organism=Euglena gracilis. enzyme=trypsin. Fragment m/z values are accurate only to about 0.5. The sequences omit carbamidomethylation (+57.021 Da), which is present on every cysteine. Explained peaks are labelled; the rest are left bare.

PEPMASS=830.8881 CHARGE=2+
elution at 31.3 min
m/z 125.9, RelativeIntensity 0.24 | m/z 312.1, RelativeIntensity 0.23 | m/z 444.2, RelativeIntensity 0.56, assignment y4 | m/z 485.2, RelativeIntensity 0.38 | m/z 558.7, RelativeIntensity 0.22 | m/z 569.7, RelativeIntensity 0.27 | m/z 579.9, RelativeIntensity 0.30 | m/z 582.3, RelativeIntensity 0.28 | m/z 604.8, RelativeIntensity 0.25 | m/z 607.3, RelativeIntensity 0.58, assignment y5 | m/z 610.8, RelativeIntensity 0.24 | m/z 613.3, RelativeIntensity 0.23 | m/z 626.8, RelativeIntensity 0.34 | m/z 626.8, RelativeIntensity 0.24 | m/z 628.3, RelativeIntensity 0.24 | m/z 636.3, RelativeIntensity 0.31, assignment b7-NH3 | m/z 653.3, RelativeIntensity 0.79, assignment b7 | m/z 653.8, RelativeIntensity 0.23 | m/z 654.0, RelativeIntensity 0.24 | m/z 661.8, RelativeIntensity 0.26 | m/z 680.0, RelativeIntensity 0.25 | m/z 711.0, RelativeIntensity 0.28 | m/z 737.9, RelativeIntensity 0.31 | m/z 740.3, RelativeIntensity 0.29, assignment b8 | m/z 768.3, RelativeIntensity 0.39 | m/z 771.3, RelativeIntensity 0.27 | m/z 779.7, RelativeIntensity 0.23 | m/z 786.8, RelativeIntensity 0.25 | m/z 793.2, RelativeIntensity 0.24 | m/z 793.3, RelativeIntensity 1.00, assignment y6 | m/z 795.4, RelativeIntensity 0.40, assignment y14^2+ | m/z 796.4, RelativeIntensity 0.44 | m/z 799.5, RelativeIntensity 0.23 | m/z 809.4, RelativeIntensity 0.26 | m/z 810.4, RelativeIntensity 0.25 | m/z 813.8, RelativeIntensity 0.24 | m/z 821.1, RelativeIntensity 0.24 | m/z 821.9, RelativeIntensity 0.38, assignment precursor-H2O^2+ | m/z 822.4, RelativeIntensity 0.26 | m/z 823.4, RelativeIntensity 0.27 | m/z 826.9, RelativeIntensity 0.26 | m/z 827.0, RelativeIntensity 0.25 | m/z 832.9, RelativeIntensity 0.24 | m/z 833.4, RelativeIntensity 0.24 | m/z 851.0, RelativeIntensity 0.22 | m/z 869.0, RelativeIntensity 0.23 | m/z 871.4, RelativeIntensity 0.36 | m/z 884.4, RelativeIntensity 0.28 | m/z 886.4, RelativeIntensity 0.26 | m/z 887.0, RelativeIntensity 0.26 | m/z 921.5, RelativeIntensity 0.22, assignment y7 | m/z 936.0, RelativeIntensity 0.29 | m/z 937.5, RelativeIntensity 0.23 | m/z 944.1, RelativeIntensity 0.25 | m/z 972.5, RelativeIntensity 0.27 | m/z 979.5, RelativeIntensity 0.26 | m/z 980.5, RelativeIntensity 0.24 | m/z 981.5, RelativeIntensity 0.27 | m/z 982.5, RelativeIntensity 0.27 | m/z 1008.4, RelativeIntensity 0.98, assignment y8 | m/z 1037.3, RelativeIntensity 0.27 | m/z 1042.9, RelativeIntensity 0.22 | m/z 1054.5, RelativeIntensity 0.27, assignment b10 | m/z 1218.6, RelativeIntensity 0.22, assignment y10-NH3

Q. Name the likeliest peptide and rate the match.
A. {"APAADNLSQWYGPDR": 0.99}

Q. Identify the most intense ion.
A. The peak at m/z 793.3 belongs to y6, i.e. the last 6 residues (WYGPDR), charge 1+.

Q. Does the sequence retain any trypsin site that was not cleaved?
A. No site was missed.

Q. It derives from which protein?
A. Chlorophyll a/b binding protein (LHCPII, Q39726), residues 143 to 157.